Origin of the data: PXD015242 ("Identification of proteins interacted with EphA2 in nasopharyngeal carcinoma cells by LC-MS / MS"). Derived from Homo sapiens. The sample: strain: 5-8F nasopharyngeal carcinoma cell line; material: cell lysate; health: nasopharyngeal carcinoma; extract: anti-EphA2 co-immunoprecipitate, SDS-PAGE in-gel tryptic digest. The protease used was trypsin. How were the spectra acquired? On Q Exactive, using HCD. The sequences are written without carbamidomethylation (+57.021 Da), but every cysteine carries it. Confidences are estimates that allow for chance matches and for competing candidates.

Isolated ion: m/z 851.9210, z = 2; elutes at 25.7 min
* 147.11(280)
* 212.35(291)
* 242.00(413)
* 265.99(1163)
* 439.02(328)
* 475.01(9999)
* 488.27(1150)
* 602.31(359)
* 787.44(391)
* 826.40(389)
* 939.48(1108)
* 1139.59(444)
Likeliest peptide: ASGNYATVISHNPE[+14.0157]TK
Confidence in the match: 40%
Competing matches: something unlisted (prob. 60%)
Measured neutral mass: 1701.827 Da
Peak labels:
* 147.11(280) y1
* 212.35(291) ?
* 242.00(413) ?
* 265.99(1163) ?
* 439.02(328) ?
* 475.01(9999) ?
* 488.27(1150) y4
* 602.31(359) y5
* 787.44(391) ?
* 826.40(389) y7
* 939.48(1108) y8
* 1139.59(444) y10